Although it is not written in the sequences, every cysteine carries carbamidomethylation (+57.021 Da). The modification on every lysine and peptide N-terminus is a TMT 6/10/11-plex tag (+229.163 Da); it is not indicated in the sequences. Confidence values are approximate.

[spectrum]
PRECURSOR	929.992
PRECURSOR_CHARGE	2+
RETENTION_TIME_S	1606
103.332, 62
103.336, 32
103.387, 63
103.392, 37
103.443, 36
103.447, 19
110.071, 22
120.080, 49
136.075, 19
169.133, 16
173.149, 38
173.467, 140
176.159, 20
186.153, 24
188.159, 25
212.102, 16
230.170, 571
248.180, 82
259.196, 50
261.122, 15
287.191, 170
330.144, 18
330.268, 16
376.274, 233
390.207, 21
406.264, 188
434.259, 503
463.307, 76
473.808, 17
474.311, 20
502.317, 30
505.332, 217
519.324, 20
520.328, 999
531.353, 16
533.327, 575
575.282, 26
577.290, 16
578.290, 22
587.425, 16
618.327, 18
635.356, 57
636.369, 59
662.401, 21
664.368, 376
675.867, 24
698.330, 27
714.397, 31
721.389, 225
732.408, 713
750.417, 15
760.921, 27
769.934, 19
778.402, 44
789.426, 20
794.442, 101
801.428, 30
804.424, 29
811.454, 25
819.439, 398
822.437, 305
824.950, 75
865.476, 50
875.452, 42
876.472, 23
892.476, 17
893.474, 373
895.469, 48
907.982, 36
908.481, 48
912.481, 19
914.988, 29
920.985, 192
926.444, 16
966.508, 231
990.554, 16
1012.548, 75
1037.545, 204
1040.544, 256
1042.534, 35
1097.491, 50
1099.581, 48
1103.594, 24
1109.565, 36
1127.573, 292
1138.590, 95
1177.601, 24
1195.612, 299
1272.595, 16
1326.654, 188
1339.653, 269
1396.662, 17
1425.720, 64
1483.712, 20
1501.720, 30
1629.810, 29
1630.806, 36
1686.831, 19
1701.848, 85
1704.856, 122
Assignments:
120.08	immonium F
230.17	cleaved tag
259.20	a1+
287.19	b1+
376.27	y1+
406.26	a2+
434.26	b2+
463.31	y2+
502.32	y3-H2O+
505.33	a3+
520.33	y3+
533.33	b3+
618.33	y4-NH3+
635.36	y4+
636.37	a4+
664.37	b4+
714.40	y5-H2O+
721.39	b5+
732.41	y5+
794.44	a6+
801.43	y6-H2O+
804.42	b6-H2O+
819.44	y6+
822.44	b6+
865.48	a7+
893.47	b7+
920.99	precursor-H2O++
966.51	y7+
1012.55	a8+
1037.55	y8+
1040.54	b8+
1099.58	a9+
1109.57	b9-H2O+
1127.57	b9+
1138.59	y9+
1177.60	y10-H2O+
1195.61	y10+
1326.65	y11+
1339.65	b11+
1396.66	b12+
1425.72	y12+
1483.71	b13+
ID: GFVMGTAFSPDGSK [0.99]
Backbone bonds with an ion: 13 of 13 | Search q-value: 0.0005 | Source protein: Putative actin cortical patch component protein (CTHT_0046070, G0S9J1) | Organism: Chaetomium thermophilum | Measured neutral mass: 1857.969 Da | Residues whose order the peaks leave open: none

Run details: The analysed material came from Thermochaetoides thermophila. The sample: strain: CGMCC 3.17990; material: mycelium; medium: CCM medium; time: 3 days growth; temperature: 30, 50 and 55 °C mixed in one TMT set; fraction: 16. Protease used: trypsin. Instrument: Q Exactive Plus; fragmentation: HCD.